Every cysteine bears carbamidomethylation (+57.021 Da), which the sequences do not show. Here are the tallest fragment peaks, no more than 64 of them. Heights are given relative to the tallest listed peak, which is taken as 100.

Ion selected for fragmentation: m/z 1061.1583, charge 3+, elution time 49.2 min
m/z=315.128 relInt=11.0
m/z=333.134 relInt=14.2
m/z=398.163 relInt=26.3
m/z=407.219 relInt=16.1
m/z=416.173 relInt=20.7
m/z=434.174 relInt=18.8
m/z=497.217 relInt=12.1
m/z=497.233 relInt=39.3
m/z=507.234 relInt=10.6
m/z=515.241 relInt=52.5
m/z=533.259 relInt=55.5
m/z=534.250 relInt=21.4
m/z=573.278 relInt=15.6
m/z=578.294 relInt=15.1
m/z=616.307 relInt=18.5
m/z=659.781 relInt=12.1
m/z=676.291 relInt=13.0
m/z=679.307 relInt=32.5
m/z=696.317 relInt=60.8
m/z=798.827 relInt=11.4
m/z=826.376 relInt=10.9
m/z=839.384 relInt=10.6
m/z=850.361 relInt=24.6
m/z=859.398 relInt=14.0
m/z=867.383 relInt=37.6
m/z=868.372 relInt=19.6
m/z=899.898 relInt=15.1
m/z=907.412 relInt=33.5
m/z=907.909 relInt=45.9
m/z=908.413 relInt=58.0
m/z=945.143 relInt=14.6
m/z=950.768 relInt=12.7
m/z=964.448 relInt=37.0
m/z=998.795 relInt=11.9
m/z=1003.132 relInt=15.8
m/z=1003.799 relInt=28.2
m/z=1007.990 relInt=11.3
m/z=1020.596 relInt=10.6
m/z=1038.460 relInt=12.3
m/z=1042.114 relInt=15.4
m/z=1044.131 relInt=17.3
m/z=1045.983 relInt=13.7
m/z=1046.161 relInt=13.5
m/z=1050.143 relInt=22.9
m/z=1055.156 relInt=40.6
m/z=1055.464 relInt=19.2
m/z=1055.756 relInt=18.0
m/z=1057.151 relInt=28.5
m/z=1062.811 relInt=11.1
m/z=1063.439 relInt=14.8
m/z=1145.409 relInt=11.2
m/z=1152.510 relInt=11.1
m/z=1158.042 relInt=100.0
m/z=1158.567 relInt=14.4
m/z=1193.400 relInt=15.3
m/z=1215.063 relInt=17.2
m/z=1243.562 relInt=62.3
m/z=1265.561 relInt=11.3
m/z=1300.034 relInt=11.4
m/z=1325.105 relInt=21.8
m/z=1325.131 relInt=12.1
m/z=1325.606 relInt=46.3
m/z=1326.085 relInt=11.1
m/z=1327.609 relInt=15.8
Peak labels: 578.294 is y5; 839.384 is y7; 907.412 is y17^2; 1158.042 is y21^2; 1215.063 is y22^2; 1243.562 is y23^2; 1325.105 is y24^2; 1003.132 is y28^3; 533.259 is b6; 696.317 is b7; 867.383 is b9; 964.448 is b10; 315.128 is b4-H2O; 416.173 is b5-H2O; 515.241 is b6-H2O; 850.361 is b9-NH3; 1055.156 is precursor-H2O^3; 1055.464 is precursor-NH3^3; 907.909 is y17^2 iso1; 908.413 is y17^2 iso2; 1325.606 is y24^2 iso1
Interpretation: SSSATVYGNPQYLPLDEAHPTGGCTNPYGK
Est. probability: 90%
PTMs: only the fixed ones | Theoretical neutral mass: 3180.4458 Da | Intensity explained: 53% | Cleavages seen: 9 of 29 | Protein's organism: Homo sapiens

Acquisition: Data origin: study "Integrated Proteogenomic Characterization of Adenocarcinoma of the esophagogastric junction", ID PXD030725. The sample originates from Homo sapiens. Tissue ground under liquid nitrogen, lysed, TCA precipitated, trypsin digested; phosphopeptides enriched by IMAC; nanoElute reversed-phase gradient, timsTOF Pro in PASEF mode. Sample details: material: esophagogastric junction tissue. The peptides result from digestion with trypsin.